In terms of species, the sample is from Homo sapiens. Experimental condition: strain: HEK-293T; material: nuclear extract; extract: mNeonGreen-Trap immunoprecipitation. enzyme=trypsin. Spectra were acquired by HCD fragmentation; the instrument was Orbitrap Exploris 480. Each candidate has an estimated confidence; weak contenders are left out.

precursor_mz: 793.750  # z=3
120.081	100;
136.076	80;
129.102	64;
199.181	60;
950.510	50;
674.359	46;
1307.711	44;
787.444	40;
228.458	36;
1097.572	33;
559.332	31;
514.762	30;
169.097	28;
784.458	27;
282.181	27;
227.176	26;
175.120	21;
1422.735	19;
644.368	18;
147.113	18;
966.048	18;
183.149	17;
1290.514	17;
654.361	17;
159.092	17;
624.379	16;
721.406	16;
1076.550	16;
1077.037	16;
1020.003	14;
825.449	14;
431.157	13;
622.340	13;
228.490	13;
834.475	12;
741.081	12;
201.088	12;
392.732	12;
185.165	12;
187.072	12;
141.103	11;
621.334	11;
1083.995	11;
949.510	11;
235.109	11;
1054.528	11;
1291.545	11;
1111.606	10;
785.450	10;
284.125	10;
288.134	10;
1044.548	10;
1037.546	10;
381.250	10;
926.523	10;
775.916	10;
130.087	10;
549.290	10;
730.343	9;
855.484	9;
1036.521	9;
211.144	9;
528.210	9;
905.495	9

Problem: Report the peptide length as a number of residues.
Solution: Peptide length = 21 residues.

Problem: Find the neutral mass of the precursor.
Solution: Taking the proton mass 1.00728 off the m/z and then multiplying by 3 gives 2378.228 Da.

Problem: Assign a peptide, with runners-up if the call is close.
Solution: EGFDPAIVKDPLFYLDAQKGR (prob. 0.99)

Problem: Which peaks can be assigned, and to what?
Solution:
m/z 120.08: imm F
m/z 136.08: imm Y
m/z 950.51: y8
m/z 674.36: y6
m/z 1307.71: y11
m/z 787.44: y7
m/z 1097.57: y9
m/z 559.33: y5
m/z 169.10: internal PA
m/z 282.18: internal PAI
m/z 175.12: y1
m/z 1422.74: y12
m/z 966.05: y17^2+
m/z 183.15: internal PL-CO
m/z 654.36: y11^2+
m/z 825.45: y14^2+
m/z 431.16: b4-H2O
m/z 187.07: b2
m/z 141.10: internal PA-CO
m/z 1054.53: b10-H2O
m/z 284.13: internal DPA
m/z 381.25: internal PAIV
m/z 775.92: y13^2+
m/z 549.29: y9^2+
m/z 730.34: b7
m/z 211.14: internal PL
m/z 528.21: b5-H2O

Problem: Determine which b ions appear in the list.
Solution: b2 and b7.